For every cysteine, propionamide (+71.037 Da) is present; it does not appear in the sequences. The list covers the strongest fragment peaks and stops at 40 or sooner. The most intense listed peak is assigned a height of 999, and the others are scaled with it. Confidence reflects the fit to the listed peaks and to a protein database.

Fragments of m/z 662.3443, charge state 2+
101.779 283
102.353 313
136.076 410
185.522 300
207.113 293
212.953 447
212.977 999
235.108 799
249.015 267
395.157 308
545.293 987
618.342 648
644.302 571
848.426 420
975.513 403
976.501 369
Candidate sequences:
1) YALQSQQRW[Oxidation]K, 35%
Measured neutral mass: 1322.674 Da
Fragment matches:
m/z 136.076: immonium Y
m/z 207.113: a2+
m/z 235.108: b2+
m/z 545.293: y8++
m/z 848.426: y6+
m/z 975.513: b8+
m/z 976.501: y7+

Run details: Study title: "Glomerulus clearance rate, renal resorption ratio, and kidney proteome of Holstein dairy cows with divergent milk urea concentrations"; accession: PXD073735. Material from Bos taurus was analysed. Peptides were generated by digestion with trypsin. Instrument for these spectra: Q Exactive HF.